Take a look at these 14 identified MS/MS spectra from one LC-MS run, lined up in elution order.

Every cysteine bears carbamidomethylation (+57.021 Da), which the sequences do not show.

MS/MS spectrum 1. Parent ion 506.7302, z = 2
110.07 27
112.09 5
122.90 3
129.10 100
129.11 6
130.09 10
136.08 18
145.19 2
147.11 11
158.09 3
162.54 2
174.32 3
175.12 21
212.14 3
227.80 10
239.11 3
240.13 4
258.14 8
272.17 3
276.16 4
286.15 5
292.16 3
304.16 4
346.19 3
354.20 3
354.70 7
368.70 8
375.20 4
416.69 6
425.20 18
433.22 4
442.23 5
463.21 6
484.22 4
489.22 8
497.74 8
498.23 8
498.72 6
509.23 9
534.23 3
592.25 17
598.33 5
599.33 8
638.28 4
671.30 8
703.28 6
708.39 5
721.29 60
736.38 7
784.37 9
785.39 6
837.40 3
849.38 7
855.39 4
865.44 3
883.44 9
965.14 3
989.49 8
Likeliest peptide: YKEECQR, probability 0.98
Modified residues: only the fixed ones
Observed mass: 1011.446 Da
Matched peaks: y1 (175.12); y3 (463.21); y4 (592.25); y5 (721.29); y6 (849.38); y6^2+ (425.20); b2 (292.16); y1-17 (158.09); y2-17 (286.15); y5-18 (703.28); y6-17^2+ (416.69); imm. R-17 (112.09); imm. R (129.11); imm. Y (136.08)

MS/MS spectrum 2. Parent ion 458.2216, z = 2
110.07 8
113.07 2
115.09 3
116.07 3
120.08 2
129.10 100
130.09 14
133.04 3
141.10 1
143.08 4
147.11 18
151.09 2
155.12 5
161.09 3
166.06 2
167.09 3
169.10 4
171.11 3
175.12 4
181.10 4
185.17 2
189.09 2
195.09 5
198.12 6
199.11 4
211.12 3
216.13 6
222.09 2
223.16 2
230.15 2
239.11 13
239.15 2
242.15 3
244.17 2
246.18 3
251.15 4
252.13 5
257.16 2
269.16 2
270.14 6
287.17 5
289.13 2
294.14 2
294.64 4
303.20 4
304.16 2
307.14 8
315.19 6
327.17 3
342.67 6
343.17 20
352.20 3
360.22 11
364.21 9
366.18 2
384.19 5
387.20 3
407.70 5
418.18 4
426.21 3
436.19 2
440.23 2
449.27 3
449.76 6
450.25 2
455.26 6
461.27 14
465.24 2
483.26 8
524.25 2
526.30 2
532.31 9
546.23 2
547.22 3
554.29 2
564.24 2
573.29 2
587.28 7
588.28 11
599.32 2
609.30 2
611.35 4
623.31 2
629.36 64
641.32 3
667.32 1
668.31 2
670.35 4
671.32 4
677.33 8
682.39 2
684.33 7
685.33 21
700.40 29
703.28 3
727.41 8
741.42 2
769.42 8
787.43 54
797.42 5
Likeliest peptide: THIQECK, probability 0.90
Modified residues: only the fixed ones
Observed mass: 914.429 Da
Matched peaks: y1 (147.11); y2 (307.14); y3 (436.19); y4 (564.24); y5 (677.33); y6^2+ (407.70); b2 (239.11); b3 (352.20); b5 (609.30); y1-18 (129.10); y1-17 (130.09); y2-18 (289.13); y3-18 (418.18); y4-18 (546.23); y4-17 (547.22); a2 (211.12); imm. H (110.07); imm. C(cam) (133.04)
Looks chimeric with: KSAPATGGVK, charge 2, m/z 458.27; its peaks: b2 (216.13); y2 (246.18); b3 (287.17); y3 (303.20); y4 (360.22); y5 (461.27); y6 (532.31); y7 (629.36); b8 (670.35); y8 (700.40); b9 (769.42); y9 (787.43)

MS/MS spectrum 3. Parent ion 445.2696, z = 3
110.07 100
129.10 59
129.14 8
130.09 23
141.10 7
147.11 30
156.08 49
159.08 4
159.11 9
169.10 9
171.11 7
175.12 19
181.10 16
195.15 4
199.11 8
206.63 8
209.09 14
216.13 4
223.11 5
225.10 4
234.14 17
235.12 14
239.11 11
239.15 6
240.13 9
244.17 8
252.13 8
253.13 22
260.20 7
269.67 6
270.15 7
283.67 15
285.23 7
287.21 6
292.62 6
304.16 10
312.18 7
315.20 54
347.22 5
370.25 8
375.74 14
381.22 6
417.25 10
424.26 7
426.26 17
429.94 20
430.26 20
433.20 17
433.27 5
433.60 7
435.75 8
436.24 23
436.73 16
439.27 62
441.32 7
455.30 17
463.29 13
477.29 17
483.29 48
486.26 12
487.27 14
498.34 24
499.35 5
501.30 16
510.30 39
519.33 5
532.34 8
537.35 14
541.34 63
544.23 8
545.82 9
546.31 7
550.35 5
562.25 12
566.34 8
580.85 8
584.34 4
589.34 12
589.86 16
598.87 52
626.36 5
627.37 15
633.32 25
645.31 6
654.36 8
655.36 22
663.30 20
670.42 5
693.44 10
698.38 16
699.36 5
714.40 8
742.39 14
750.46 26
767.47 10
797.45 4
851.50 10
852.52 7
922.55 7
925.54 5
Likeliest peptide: LVAQATSGAKFLK, probability 0.85
Modified residues: none
Observed mass: 1332.787 Da
Matched peaks: y1 (147.11); y2 (260.20); y7 (750.46); y7^2+ (375.74); y8 (851.50); y8^2+ (426.26); y9 (922.55); b5 (483.29); b6 (584.34); y1-18 (129.10); y1-17 (130.09); y8-18^2+ (417.25); b2-18 (195.15); b6-18 (566.34); b7-17 (654.36); prec-18^3+ (439.27)

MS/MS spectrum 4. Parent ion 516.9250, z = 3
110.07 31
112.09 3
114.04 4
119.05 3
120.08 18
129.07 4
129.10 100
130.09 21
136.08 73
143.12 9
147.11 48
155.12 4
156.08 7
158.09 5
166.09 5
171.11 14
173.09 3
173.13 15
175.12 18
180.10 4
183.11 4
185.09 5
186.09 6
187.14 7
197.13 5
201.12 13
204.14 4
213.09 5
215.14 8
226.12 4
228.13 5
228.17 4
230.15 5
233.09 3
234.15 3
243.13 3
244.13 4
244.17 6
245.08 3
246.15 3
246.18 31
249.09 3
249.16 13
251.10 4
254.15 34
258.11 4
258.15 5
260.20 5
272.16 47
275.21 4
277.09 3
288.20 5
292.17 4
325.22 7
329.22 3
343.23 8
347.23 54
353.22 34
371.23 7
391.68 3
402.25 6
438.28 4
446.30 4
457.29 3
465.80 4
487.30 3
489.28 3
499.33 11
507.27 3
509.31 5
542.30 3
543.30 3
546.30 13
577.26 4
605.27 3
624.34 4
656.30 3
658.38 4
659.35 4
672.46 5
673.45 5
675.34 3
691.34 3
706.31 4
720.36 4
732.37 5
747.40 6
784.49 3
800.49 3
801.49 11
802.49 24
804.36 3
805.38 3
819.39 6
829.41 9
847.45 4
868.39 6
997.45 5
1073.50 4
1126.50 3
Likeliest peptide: VTFKDEPGEGSGVAR, probability 0.90
Modified residues: none
Observed mass: 1547.753 Da
Matched peaks: y1 (175.12); y2 (246.15); y4 (402.25); y5 (489.28); y6 (546.30); y7 (675.34); y8 (732.37); y9 (829.41); y11 (1073.50); b2 (201.12); b6 (720.36); y1-17 (158.09); b2-18 (183.11); a2 (173.13); imm. R-17 (112.09); imm. F (120.08)
Looks chimeric with: YLM[Oxidation]EEDEDAYKK, charge 3, m/z 517.23; its peaks: y1 (147.11); y2 (275.21); y3 (438.28); y4 (509.31); y5 (624.34); y8 (997.45)

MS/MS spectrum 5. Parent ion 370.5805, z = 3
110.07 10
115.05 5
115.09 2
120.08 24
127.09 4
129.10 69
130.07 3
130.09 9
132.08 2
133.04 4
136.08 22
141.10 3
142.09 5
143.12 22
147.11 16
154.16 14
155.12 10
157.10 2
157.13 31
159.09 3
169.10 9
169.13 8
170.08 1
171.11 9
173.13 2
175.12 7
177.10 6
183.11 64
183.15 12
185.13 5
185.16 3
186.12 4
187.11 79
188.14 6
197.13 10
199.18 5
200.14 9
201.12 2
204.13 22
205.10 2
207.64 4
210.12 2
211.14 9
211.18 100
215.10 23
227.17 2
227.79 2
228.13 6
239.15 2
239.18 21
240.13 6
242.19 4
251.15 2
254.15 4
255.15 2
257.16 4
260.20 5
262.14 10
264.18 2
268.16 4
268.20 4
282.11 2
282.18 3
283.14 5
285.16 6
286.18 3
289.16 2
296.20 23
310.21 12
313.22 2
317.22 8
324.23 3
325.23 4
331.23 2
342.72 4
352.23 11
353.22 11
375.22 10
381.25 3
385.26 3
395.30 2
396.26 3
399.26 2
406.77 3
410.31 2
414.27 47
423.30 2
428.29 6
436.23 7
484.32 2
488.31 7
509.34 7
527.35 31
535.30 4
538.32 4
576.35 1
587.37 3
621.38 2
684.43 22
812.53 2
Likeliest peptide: AIIKPVIIDK, probability 0.90
Modified residues: none
Observed mass: 1108.720 Da
Matched peaks: y1 (147.11); y2 (262.14); y3 (375.22); y4 (488.31); y5 (587.37); y6 (684.43); y6^2+ (342.72); y7 (812.53); y7^2+ (406.77); b2 (185.13); y1-18 (129.10); y1-17 (130.09); a2 (157.13)

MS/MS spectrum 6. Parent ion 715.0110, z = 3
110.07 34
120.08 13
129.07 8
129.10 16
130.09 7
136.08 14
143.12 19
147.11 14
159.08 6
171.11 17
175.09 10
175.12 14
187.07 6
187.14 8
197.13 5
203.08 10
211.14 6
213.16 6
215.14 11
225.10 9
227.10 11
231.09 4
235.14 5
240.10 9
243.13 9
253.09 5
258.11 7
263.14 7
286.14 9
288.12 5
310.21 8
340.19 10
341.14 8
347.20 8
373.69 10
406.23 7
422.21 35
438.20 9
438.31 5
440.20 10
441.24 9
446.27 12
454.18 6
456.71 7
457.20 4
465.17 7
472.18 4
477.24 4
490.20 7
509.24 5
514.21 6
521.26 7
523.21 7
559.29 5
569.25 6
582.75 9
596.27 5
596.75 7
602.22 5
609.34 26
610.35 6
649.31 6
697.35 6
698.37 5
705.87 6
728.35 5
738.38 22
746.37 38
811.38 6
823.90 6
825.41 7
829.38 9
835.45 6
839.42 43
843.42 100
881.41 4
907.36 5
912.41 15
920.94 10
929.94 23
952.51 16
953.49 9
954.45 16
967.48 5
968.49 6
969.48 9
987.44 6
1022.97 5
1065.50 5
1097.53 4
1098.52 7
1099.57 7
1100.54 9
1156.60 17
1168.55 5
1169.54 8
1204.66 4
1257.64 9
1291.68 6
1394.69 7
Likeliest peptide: MAGETPELTLEQPPQDASTK, probability 0.90
Modified residues: none
Observed mass: 2142.011 Da
Matched peaks: y1 (147.11); y4 (406.23); y5 (521.26); y6 (649.31); y7 (746.37); y7^2+ (373.69); y8 (843.42); y8^2+ (422.21); b2 (203.08); b5 (490.20); b8 (829.38); y1-18 (129.10); y1-17 (130.09); y8-18 (825.41); y9-17 (954.45); b9-18 (912.41); a2 (175.09); AGE-18 internal (240.10); AGE internal (258.11); GET internal (288.12); PEL internal (340.19); PQD internal (341.14); PPQD internal (438.20); TPEL internal (441.24); PPQDA internal (509.24); PPQDAS internal (596.27)
Looks chimeric with: VADPDHDHTGFLTEYVATR, charge 3, m/z 715.34; its peaks: b2 (171.11); y1 (175.12); b3 (286.14); y4 (446.27); y5 (609.34); y6 (738.38); y7 (839.42); y8 (952.51); y10 (1156.60); y11 (1257.64)

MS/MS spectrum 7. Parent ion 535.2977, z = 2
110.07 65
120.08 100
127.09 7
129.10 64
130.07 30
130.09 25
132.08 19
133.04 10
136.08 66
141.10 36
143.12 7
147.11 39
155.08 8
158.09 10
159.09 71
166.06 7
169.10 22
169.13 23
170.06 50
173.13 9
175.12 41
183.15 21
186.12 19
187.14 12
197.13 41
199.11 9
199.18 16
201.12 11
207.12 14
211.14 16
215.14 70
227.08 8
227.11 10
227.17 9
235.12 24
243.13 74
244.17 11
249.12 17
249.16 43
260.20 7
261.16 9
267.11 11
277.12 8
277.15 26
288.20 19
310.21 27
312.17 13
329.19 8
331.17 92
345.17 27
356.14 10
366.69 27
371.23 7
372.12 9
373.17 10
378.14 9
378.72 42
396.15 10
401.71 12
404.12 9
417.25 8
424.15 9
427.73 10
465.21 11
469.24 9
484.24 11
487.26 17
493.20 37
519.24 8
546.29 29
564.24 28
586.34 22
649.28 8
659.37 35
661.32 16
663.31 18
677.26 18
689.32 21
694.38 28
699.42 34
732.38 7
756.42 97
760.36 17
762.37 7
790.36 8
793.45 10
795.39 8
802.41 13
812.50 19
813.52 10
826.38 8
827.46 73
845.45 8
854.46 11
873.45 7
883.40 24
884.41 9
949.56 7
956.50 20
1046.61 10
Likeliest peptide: LEAPLEELR, probability 0.99
Modified residues: none
Observed mass: 1068.581 Da
Matched peaks: y1 (175.12); y2 (288.20); y3 (417.25); y4 (546.29); y5 (659.37); y6 (756.42); y6^2+ (378.72); y7 (827.46); y8 (956.50); b2 (243.13); y1-17 (158.09); a2 (215.14)

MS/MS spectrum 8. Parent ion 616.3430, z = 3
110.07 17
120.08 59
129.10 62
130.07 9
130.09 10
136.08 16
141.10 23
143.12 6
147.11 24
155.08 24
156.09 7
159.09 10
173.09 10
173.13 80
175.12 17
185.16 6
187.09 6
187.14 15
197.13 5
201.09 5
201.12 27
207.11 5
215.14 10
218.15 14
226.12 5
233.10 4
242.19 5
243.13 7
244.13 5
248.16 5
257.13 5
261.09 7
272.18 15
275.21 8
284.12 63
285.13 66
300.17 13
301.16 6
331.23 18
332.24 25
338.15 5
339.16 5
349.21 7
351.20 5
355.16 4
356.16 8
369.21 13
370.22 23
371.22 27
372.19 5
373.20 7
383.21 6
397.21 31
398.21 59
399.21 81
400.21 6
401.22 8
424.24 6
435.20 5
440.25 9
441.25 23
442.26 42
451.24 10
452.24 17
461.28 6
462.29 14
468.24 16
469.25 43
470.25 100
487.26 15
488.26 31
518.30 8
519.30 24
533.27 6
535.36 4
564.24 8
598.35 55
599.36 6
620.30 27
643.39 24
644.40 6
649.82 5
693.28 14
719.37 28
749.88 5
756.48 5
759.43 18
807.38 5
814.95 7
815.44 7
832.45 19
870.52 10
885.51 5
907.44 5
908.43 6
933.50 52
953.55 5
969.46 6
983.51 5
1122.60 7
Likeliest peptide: SIEPGLKEDTLEFLKK, probability 0.90
Modified residues: none
Observed mass: 1846.007 Da
Matched peaks: y1 (147.11); y2 (275.21); y4 (535.36); y9 (1122.60); y13^2+ (759.43); b2 (201.12); y1-18 (129.10); y1-17 (130.09); y14-18^2+ (814.95); y14-17^2+ (815.44); a2 (173.13); imm. F (120.08)
Looks chimeric with: LWTLVSEQTR, charge 2, m/z 616.83; its peaks: y1 (175.12); b2 (300.17); b3 (401.22); y4 (533.27); y5 (620.30); y6 (719.37); y7 (832.45); y8 (933.50)

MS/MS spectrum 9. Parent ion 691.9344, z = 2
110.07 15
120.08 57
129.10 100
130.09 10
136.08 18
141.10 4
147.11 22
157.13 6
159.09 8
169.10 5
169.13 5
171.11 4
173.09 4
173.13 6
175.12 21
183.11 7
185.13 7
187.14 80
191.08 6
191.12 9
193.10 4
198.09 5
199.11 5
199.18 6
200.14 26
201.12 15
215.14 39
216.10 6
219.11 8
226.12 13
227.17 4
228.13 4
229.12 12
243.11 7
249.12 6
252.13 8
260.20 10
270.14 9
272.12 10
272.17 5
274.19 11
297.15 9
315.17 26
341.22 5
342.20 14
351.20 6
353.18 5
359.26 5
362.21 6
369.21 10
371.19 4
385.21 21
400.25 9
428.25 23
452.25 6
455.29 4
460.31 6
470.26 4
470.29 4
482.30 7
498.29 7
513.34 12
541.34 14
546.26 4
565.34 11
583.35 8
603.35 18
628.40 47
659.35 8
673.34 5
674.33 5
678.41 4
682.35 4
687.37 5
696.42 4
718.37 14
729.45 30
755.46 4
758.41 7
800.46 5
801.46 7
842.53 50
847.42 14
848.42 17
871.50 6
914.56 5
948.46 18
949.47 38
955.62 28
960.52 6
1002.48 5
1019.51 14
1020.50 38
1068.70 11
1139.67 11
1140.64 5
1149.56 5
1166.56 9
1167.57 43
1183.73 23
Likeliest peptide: AKDLIITPATVLK, probability 0.99
Modified residues: none
Observed mass: 1381.854 Da
Matched peaks: y1 (147.11); y2 (260.20); y3 (359.26); y4 (460.31); y6 (628.40); y7 (729.45); y8 (842.53); y9 (955.62); y10 (1068.70); y11 (1183.73); b2 (200.14); b3 (315.17); b4 (428.25); b5 (541.34); y1-18 (129.10); y1-17 (130.09); y5-18 (513.34); b2-17 (183.11); b3-18 (297.15); a4 (400.25); TPA-18 internal (252.13); TPA internal (270.14); DLI internal (342.20); PATV internal (369.21); TPAT internal (371.19); DLII internal (455.29); PATVL internal (482.30)
Looks chimeric with: TLFATEDSLEVR, charge 2, m/z 690.85; its peaks: y1 (175.12); b2 (215.14); y2 (274.19); b3 (362.21); y5 (603.35); y6 (718.37); y7 (847.42); y8 (948.46); y9 (1019.51); y10 (1166.56)

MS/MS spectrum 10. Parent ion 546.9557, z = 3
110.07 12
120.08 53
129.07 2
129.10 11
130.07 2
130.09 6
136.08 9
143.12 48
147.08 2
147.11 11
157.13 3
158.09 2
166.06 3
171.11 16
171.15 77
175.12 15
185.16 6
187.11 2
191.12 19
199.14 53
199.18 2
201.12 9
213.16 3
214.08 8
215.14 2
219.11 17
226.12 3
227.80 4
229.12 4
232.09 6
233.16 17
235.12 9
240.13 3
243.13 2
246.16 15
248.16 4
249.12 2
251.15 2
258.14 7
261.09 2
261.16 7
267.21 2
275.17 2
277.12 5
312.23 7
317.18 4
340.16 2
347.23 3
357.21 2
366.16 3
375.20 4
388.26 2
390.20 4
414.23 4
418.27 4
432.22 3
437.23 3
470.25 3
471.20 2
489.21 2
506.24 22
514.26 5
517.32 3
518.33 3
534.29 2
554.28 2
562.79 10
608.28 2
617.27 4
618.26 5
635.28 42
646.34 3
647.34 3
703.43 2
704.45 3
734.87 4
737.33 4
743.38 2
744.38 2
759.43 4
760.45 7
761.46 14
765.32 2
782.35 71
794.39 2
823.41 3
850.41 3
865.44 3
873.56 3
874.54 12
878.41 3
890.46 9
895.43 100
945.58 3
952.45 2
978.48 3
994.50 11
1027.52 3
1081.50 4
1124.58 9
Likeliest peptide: AVSSGLPHMIEELQK, probability 0.99
Modified residues: none
Observed mass: 1637.845 Da
Matched peaks: y1 (147.11); y2 (275.17); y3 (388.26); y5 (646.34); y6 (759.43); y7 (890.46); y8 (1027.52); y8^2+ (514.26); y9 (1124.58); y9^2+ (562.79); y13^2+ (734.87); b2 (171.11); b3 (258.14); b8^2+ (375.20); y1-18 (129.10); y1-17 (130.09); y7-17^2+ (437.23); y9-17^2+ (554.28); b3-18 (240.13); a2 (143.12); imm. H (110.07)
Looks chimeric with: FALGSVVAVTK, charge 2, m/z 546.33; its peaks: b2 (219.11); y2 (248.16); y3 (347.23); y4 (418.27); y7 (703.43); y8 (760.45)

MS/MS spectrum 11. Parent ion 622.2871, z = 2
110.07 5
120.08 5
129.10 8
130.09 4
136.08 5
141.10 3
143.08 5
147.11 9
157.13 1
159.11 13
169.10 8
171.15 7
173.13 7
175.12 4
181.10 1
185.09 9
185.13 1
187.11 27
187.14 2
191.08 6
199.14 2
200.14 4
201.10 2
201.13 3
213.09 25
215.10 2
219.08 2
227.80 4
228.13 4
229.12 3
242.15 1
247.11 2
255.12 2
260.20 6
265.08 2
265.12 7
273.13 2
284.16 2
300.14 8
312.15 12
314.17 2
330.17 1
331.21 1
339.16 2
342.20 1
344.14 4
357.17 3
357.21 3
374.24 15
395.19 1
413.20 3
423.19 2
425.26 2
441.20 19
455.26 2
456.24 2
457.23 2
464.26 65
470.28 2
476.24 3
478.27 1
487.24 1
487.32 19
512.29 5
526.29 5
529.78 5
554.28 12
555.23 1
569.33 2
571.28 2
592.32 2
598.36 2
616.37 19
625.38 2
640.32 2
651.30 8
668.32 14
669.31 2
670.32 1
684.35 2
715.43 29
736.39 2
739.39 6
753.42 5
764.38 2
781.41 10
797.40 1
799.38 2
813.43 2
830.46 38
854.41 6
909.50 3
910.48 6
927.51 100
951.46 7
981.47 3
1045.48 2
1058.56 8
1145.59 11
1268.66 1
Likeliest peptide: EYPDFNFVGR, probability 0.90
Modified residues: none
Observed mass: 1242.560 Da
Matched peaks: y1 (175.12); y3 (331.21); y4 (478.27); y5 (592.32); y6 (739.39); y7 (854.41); y8 (951.46); y8^2+ (476.24); a2 (265.12); imm. F (120.08); imm. Y (136.08)
Looks chimeric with: VSMPDVELNLK, charge 2, m/z 622.83; its peaks: y1 (147.11); b2 (187.11); y2 (260.20); y3 (374.24); y4 (487.32); y5 (616.37); y6 (715.43); y7 (830.46); y8 (927.51); y9 (1058.56); y10 (1145.59)

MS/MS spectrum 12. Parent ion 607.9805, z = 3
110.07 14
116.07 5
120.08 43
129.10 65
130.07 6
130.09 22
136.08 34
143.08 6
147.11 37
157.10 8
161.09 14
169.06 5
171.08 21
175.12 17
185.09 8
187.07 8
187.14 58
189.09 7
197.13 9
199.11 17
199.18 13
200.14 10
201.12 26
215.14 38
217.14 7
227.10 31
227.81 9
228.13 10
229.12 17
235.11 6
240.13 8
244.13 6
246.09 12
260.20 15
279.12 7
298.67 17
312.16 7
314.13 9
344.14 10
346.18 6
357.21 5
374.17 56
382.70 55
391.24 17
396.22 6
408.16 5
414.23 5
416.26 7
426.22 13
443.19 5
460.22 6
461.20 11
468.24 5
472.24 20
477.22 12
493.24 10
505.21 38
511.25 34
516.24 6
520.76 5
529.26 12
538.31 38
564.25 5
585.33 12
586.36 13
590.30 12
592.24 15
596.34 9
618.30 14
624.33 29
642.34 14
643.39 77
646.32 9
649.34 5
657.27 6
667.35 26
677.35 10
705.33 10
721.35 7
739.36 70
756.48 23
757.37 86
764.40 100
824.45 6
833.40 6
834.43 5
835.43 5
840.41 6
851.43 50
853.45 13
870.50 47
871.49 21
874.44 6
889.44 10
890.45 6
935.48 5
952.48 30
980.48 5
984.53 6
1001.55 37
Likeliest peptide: EGVKDIDITSPEFMIK, probability 0.99
Modified residues: none
Observed mass: 1820.920 Da
Matched peaks: y1 (147.11); y2 (260.20); y3 (391.24); y4 (538.31); y5 (667.35); y6 (764.40); y6^2+ (382.70); y7 (851.43); y7^2+ (426.22); y8 (952.48); b2 (187.07); b4 (414.23); b5 (529.26); b6 (642.34); b7 (757.37); y1-18 (129.10); y1-17 (130.09); y5-18 (649.34); b2-18 (169.06); b4-18 (396.22); b4-17^2+ (199.11); b5-18 (511.25); b6-18 (624.33); b7-18 (739.36); b10-18^2+ (520.76); SPE internal (314.13); DID internal (344.14); KDI internal (357.21); PEF internal (374.17); EFM internal (408.16); SPEF internal (461.20); KDID internal (472.24); PEFM internal (505.21); PEFMI internal (618.30); imm. F (120.08)
Looks chimeric with: TLMNLGGLAVAR, charge 2, m/z 608.35; its peaks: y1 (175.12); b2 (215.14); b3 (346.18); y4 (416.26); b4 (460.22); y6 (586.36); y7 (643.39); y10 (1001.55)

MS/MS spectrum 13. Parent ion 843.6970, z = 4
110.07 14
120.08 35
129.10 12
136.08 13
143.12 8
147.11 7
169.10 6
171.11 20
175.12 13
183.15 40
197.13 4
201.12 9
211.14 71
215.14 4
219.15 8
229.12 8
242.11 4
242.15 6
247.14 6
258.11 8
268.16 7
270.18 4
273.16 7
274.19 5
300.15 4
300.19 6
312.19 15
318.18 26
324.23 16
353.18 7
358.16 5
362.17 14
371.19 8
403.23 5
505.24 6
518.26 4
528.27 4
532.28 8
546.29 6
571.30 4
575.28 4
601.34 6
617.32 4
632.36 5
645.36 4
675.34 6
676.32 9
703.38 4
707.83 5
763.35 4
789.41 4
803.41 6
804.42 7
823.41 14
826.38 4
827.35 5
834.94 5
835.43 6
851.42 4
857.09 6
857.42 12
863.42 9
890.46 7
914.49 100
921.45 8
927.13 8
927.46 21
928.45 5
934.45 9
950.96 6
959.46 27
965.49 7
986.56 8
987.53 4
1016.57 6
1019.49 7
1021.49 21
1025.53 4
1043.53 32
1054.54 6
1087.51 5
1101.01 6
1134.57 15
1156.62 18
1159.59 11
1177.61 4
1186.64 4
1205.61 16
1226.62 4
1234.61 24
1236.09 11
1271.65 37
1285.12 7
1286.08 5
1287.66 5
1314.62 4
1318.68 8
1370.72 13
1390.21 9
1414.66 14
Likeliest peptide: LGVPLLPLTPAVYHGATEKPTEQPVEESGWR, probability 0.90
Modified residues: none
Observed mass: 3370.759 Da
Matched peaks: y1 (175.12); y4 (505.24); y6 (763.35); y8 (959.46); y9 (1087.51); y12 (1414.66); y12^2+ (707.83); y17^2+ (950.96); y18^2+ (1019.49); y19^2+ (1101.01); y22^2+ (1234.61); y22^3+ (823.41); y23^2+ (1285.12); y23^3+ (857.09); y25^2+ (1390.21); y25^3+ (927.13); b2 (171.11); b3 (270.18); a2 (143.12); imm. H (110.07); imm. Y (136.08); y23^3+ iso1 (857.42); y25^3+ iso1 (927.46)

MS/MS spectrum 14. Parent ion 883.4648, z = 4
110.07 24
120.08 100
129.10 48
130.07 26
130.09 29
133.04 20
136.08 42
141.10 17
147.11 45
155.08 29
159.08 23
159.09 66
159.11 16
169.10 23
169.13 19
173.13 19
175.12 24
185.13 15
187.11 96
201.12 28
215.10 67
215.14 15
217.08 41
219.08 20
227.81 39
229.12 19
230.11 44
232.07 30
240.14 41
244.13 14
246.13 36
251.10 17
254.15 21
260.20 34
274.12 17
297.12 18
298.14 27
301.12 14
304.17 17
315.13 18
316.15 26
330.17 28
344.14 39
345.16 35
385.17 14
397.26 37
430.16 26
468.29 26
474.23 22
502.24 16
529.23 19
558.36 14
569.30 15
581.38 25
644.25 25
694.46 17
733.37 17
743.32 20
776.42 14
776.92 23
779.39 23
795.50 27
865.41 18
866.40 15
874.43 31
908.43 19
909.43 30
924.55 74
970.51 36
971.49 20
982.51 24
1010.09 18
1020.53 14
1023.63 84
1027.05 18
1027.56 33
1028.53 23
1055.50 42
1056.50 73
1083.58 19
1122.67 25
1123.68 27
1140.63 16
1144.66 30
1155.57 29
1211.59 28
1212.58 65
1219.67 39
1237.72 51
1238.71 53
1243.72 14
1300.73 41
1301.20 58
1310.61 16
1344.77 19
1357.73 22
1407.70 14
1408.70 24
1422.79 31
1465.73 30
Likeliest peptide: ASVSELACIYSALILHDDEVTVTEDKINALIK, probability 0.90
Modified residues: only the fixed ones
Observed mass: 3529.830 Da
Matched peaks: y1 (147.11); y2 (260.20); y5 (558.36); y10 (1144.66); y11 (1243.72); y12 (1344.77); y17^2+ (970.51); y18^2+ (1027.05); y19^2+ (1083.58); b2 (159.08); b5 (474.23); y1-18 (129.10); y1-17 (130.09); b3-18 (240.14); b6-18 (569.30); imm. H (110.07); imm. C(cam) (133.04); imm. Y (136.08); y18^2+ iso1 (1027.56)

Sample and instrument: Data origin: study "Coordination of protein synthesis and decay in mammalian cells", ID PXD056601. Species sampled: Mus musculus. The study asks how changes in global protein synthesis rates alter protein degradation and dilution rates in mammalian cells. It combines live-cell imaging and modelling with label-free proteomics of mouse fibroblasts (NIH/3T3) and mouse embryonic stem cells (CGR8) treated with cycloheximide or DMSO vehicle. Proteolysis: trypsin. The fragmentation method was HCD, and the measurements were made on Orbitrap Exploris 480.